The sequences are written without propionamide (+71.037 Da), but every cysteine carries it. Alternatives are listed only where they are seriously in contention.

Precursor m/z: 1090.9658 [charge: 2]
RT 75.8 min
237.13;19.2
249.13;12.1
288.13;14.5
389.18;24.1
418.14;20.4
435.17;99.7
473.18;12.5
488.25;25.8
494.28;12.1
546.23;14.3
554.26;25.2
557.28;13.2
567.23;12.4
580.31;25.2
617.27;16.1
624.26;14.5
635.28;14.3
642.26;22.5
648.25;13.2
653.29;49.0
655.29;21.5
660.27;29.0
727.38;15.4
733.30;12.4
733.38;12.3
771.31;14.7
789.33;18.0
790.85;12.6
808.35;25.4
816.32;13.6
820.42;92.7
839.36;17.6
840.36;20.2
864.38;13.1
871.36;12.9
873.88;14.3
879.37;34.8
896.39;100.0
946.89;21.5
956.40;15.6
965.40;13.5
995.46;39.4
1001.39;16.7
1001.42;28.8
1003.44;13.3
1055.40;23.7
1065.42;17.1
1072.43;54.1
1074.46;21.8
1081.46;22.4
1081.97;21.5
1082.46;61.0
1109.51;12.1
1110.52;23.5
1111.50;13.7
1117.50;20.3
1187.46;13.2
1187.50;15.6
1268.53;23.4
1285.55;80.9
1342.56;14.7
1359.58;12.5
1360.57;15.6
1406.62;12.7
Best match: INYYDM[+15.9949]NAANVGWNNSTFA
Probability: 99%
Modified residues: oxidation on M6
Chemical formula: C96H133N25O32S
Precursor error: -4.5 ppm
Intensity explained: 40%
Protein match: Macrophage migration inhibitory factor (MIF, P14174)
Position in protein: 97-115
Precursor neutral mass: 2179.917 Da
Termini: one end was not made by the enzyme
Stretches of unproven order: I1-Y4, D5-M6, N7-A8, N14-T17, F18-A19
What each peak is: 896.39 = y8, 1285.55 = b11, 1082.46 = parent-NH3++, 1072.43 = b9, 653.29 = y6, 995.46 = y9, 879.37 = y8-NH3, 554.26 = b4, 1055.40 = b9-NH3, 1268.53 = b11-NH3, 1081.97 = parent-H2O++, 237.13 = y2, 839.36 = y7, 1001.39 = b8, 1342.56 = b12, 635.28 = y6-H2O, 816.32 = b6, 1109.51 = y10

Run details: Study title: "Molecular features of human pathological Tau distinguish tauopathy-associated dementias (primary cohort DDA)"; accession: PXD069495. In terms of species, the sample is from Homo sapiens. Recorded for this sample: material: cerebral cortex; clinical group: chronic traumatic encephalopathy; extract: sarkosyl-insoluble fraction. Digestion: trypsin. Measurements were performed with timsTOF Pro as the instrument.